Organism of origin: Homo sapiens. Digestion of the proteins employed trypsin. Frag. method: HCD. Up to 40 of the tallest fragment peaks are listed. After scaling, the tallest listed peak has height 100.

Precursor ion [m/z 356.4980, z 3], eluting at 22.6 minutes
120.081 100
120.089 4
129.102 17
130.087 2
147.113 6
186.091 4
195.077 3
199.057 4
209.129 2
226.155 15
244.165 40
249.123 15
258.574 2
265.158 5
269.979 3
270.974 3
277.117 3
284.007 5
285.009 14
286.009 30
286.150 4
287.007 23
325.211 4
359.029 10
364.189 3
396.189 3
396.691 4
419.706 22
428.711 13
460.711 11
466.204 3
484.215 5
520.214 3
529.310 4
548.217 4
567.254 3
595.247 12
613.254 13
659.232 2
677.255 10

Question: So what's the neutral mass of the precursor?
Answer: Using (m/z − 1.00728) × 3, the mass is 1066.472 Da.

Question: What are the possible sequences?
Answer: FEM(+15.99)DREPK (secure)

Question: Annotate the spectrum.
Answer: 120.081 = immonium F; 129.102 = y1-H2O; 130.087 = y1-NH3; 147.113 = y1; 226.155 = y2-H2O; 244.165 = y2; 249.123 = a2; 265.158 = y4++; 277.117 = b2; 286.150 = int RE; 364.189 = y6-CH4SO++; 396.189 = y6++; 428.711 = y7-CH4SO++; 460.711 = y7++; 529.310 = y4; 548.217 = int EM(+15.99)DR

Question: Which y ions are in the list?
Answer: y1, y2, y4, y6 and y7.

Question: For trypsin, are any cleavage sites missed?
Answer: Yes, 1; the enzyme did not cut after R5.